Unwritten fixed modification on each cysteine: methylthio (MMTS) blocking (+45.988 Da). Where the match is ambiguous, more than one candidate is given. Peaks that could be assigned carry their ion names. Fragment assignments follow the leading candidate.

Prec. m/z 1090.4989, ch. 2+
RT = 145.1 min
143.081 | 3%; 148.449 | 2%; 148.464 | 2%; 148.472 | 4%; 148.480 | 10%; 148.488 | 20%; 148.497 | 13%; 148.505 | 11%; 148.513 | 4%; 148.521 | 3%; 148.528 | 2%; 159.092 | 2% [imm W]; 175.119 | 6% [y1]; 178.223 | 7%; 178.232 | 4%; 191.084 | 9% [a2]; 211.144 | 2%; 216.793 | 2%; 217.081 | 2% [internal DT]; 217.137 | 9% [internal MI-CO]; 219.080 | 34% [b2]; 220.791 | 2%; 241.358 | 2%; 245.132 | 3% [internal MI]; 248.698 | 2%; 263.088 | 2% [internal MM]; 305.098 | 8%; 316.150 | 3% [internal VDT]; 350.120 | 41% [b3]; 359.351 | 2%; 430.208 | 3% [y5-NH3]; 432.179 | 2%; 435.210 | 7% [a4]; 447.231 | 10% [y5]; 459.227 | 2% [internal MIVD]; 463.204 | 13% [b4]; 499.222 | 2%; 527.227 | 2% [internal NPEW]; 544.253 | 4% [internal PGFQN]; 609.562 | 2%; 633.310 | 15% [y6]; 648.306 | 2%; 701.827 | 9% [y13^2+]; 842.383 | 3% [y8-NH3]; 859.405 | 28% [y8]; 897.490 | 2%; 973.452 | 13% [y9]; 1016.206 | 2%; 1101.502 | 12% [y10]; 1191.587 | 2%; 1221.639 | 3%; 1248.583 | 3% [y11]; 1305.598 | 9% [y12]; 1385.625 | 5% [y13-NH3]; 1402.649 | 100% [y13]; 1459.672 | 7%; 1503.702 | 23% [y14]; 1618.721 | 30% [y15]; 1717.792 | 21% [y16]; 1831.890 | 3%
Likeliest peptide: SMMIVDTPGFQNPEWGGSAR (firm)
Calculated mass: 2178.9827 Da
Precursor error: +0.3 ppm
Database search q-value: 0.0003
Protein: Unconventional myosin-XVIIIa (Myo18a, Q9JMH9)
Protein positions: 782-801
Protein's organism: Mus musculus
Precursor neutral mass: 2178.983 Da
Cleavage: one end was not made by the enzyme

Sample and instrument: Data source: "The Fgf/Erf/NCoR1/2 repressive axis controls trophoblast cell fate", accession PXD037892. In terms of species, the sample is from Mus musculus. Peptides were generated by digestion with trypsin. How were the ions fragmented? By HCD.